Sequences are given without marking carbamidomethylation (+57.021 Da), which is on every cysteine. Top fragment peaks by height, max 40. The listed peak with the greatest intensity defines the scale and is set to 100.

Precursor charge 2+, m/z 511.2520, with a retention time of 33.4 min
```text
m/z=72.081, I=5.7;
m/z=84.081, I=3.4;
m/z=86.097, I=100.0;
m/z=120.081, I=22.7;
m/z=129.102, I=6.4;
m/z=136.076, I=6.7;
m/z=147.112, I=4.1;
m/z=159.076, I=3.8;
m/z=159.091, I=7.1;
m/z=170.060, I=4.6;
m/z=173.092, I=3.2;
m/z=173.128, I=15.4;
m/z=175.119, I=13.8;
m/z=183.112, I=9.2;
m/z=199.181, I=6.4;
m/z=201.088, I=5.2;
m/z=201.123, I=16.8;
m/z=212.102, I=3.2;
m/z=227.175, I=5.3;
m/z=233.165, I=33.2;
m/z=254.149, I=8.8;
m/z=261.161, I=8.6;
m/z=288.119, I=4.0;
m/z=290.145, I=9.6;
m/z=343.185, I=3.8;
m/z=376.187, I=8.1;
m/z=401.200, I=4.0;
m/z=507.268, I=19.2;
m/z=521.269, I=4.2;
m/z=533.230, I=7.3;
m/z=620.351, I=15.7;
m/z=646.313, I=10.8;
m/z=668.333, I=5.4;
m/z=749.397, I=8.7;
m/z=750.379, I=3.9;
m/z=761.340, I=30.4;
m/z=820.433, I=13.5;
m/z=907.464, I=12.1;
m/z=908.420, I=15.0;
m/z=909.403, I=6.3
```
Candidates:
1) IFDIQDDR | almost certain, 99%
Modifications: none; Monoisotopic mass: 1020.4876 Da; Cleavages seen: 5 of 7; Taxon: Psylliodes chrysocephalus; Residues whose order the peaks leave open: I1-F2, Q5-D6
Interpreted peaks:
mz,ion
86.097,imm L/I
120.081,imm F
175.119,y(1)
233.165,a(2)
261.161,b(2)
290.145,y(2)
376.187,b(3)
533.230,y(4)
646.313,y(5)
761.340,y(6)
Probably mixed in: LSAELGQFR/2 at m/z 510.78, with b(2) 201.123, b(4) 401.200, y(4) 507.268, y(5) 620.351, y(6) 749.397, y(7) 820.433, y(8) 907.464

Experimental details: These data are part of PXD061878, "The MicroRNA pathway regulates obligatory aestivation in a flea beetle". Species sampled: Psylliodes chrysocephalus. Conditions of this sample: material: whole body, adult females (pool of 4). The proteins were cleaved with trypsin. Fragment spectra were generated by HCD and measured on Q Exactive.